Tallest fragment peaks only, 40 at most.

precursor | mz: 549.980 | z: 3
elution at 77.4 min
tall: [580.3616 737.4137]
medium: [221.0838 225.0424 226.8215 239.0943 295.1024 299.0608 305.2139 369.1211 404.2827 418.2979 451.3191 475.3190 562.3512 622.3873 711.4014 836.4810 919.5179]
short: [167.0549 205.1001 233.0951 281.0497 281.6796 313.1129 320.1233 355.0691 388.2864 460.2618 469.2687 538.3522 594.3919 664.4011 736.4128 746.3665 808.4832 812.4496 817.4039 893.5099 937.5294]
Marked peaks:
b4	737.41
y2	580.36
y1	451.32
y3	711.40
b5	836.48
b2	475.32
b3	622.39
b1	418.30
b6-H2O	919.52
intact tag	305.21
y2-H2O	562.35
b6	937.53
y4	812.45
int TM-CO	205.10
a3	594.39
int TM	233.10
a5	808.48
y2-H2O++	281.68
int GFD	320.12
y5-H2O	893.51
Best match: [TMTpro]-LGFDVTMEK[TMTpro], 99%
Mods: a TMTpro tag on the N-terminus and a TMTpro tag on K9; Calculated mass: 1646.9199 Da; Bond coverage: 8 of 8; Protein: Uncharacterized protein (Bd2356, Q6MKN2); Position in protein: 8-16; Organism: Bdellovibrio bacteriovorus; Observed mass: 1646.918 Da; Residues the ladder does not order: none

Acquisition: The sample analysed here came from Bdellovibrio bacteriovorus HD100. Recorded for this sample: strain: HD100 and K-12 MG1655; material: cell pellet; genotype: wild type; medium: Ca/HEPES buffer. The proteins underwent trypsin digestion. Spectra were acquired on Orbitrap Fusion Lumos.